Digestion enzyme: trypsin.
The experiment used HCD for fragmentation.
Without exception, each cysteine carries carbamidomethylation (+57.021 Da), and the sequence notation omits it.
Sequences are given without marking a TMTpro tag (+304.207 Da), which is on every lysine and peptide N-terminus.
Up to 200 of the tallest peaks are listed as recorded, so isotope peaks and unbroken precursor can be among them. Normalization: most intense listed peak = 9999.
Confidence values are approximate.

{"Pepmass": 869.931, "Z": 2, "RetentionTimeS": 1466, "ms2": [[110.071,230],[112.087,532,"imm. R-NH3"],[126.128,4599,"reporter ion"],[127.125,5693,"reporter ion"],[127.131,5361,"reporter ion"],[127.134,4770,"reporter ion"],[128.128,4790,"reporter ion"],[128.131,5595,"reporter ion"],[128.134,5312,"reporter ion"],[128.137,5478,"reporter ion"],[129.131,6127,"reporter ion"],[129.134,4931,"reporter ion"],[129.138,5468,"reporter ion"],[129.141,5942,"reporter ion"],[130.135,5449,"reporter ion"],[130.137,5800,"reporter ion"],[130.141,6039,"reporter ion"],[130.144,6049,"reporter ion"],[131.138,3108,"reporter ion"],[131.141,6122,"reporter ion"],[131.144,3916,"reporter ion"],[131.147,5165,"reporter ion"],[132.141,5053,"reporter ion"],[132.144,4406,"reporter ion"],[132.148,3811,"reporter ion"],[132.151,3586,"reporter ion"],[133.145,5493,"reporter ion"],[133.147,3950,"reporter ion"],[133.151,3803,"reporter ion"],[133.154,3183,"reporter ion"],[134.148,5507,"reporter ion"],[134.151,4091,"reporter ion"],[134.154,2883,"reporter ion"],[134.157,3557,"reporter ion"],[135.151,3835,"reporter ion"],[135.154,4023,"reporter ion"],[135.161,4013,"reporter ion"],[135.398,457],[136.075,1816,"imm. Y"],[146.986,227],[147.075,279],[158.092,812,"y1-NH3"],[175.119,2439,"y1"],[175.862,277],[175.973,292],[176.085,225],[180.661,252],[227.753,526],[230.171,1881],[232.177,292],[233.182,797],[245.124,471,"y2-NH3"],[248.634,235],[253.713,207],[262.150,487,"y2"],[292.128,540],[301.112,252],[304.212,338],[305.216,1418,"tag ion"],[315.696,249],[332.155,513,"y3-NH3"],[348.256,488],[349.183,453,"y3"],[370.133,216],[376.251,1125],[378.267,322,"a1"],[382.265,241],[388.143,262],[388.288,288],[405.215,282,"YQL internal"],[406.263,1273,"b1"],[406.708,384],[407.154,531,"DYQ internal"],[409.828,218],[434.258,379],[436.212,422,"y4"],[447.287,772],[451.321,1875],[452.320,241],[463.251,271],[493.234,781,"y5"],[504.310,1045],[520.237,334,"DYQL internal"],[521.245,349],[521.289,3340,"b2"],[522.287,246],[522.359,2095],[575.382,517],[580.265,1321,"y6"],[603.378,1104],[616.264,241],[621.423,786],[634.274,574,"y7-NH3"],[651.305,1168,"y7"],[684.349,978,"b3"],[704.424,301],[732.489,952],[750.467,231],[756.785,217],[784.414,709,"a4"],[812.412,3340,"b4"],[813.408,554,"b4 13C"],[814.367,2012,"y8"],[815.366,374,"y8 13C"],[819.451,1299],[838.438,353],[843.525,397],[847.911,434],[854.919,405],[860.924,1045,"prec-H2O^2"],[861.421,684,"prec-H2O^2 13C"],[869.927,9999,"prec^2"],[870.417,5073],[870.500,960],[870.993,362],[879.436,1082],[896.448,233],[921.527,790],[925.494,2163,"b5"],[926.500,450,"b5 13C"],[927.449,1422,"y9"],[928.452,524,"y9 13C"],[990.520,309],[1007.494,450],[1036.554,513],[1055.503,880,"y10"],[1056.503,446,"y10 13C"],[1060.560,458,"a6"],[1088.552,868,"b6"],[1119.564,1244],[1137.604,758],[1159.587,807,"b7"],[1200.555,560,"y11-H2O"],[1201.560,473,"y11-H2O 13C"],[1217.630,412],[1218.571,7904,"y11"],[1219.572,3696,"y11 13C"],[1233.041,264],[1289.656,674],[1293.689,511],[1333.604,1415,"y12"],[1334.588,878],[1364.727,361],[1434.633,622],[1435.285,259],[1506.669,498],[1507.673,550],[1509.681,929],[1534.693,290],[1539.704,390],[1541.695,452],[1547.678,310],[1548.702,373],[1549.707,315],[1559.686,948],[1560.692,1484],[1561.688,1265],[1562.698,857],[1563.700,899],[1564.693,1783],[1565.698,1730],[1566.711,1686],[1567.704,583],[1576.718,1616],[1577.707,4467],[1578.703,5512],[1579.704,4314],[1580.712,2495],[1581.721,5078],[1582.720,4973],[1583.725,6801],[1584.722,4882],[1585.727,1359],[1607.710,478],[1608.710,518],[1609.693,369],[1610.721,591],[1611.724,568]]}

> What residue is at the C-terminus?
Arginine, i.e. R.

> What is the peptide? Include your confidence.
TDYQLYASGSSSR, probability 0.99
Likely interfering peptide: EQTTDQPLAK [z=2] - 451.321 y1, 522.359 y2, 732.489 y4, 879.436 b5, 1007.494 b6, 1217.630 b8